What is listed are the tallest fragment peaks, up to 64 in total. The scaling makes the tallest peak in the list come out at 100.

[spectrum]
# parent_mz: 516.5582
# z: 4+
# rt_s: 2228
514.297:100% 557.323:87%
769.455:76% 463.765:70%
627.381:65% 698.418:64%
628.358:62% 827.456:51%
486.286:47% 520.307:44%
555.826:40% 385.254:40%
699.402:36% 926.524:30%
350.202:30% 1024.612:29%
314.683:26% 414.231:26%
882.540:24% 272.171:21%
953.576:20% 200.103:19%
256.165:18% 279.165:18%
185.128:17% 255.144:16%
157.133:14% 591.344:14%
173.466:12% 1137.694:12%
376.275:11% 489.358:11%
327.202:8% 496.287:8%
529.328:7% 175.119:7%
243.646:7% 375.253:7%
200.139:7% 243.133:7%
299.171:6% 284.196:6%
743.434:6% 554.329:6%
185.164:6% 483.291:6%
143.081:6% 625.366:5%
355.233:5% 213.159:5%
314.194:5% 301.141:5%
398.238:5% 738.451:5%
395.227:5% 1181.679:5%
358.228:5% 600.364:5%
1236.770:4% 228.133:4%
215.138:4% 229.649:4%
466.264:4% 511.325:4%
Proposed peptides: {"[TMT6plex]-AGQAAAQVIAAIAAIELPR": 0.99}
Formula: C89[13C]4H160N25[15N]O26
Error: -3.1 ppm
Backbone bonds with an ion: 17 of 18
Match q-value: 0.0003
Species: Chaetomium thermophilum
Precursor neutral mass: 2062.204 Da
Residues whose order the peaks leave open: A1-G2
Fragment ions: [(143.08, "internal-AA"), (157.13, "internal-IA-CO"), (175.12, "y1"), (185.13, "internal-IA"), (185.16, "internal-VI-CO"), (200.10, "internal-QA"), (200.14, "internal-QV-CO"), (213.16, "internal-VI"), (215.14, "internal-IE-CO"), (228.13, "internal-QV"), (243.13, "internal-IE"), (255.14, "y2-NH3"), (256.17, "internal-IAA"), (272.17, "y2"), (284.20, "internal-VIA"), (299.17, "internal-AQV"), (314.19, "y5²⁺"), (327.20, "internal-AAIA"), (355.23, "internal-VIAA"), (358.23, "b2"), (385.25, "y3"), (486.29, "b3"), (496.29, "y4-H2O"), (514.30, "y4"), (529.33, "a4"), (557.32, "b4"), (600.36, "a5"), (627.38, "y5"), (628.36, "b5"), (698.42, "y6"), (699.40, "b6"), (769.46, "y7"), (827.46, "b7"), (882.54, "y8"), (926.52, "b8"), (953.58, "y9"), (1024.61, "y10"), (1137.69, "y11"), (1181.68, "b11"), (1236.77, "y12")]

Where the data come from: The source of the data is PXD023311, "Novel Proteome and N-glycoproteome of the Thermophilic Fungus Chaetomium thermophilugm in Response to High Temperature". This one is from Thermochaetoides thermophila. The sample: strain: CGMCC 3.17990; material: mycelium; medium: CCM medium; time: 3 days growth; temperature: 30, 50 and 55 °C mixed in one TMT set; fraction: 18. Proteins were cut into peptides with trypsin. Instrument used: Q Exactive Plus. Fragmentation used: HCD.